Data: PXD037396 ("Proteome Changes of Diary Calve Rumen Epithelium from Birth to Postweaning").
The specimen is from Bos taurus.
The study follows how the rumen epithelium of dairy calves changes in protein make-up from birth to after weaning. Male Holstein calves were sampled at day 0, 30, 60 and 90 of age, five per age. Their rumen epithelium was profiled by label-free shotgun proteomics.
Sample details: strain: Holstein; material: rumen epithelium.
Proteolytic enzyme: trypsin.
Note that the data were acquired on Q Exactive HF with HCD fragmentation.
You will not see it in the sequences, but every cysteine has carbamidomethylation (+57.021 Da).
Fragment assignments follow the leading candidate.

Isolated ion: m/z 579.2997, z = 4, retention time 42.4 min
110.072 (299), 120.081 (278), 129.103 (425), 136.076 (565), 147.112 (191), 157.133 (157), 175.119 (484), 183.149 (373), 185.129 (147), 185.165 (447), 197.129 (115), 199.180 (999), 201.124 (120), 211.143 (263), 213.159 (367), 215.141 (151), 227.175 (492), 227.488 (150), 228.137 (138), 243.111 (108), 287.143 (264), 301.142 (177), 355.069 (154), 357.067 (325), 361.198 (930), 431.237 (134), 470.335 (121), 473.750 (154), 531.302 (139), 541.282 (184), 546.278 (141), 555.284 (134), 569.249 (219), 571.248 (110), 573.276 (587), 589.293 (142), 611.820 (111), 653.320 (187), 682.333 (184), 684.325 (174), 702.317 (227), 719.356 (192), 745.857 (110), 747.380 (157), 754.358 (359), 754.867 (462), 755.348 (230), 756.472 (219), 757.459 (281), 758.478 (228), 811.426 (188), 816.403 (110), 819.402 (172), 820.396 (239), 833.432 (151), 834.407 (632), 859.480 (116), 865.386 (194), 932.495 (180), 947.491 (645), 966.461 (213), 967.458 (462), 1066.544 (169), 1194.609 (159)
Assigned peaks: 361.198 (y2) | 573.276 (y4) | 136.076 (Y immonium) | 175.119 (y1) | 110.072 (H immonium) | 120.081 (F immonium) | 287.143 (y4²⁺) | 211.143 (b2-NH3) | 702.317 (y5) | 865.386 (y6)
Sequence: KVPLLHNFHSYLYEPDWR
Certainty: strong, 90%
Precursor mass error: +0.1 ppm; Intensity explained: 24%; Bonds covered: 5 of 17; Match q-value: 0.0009; Protein: Squalene synthase (FDFT1, Q32KR6); Protein's organism: Bos taurus; Measured neutral mass: 2313.170 Da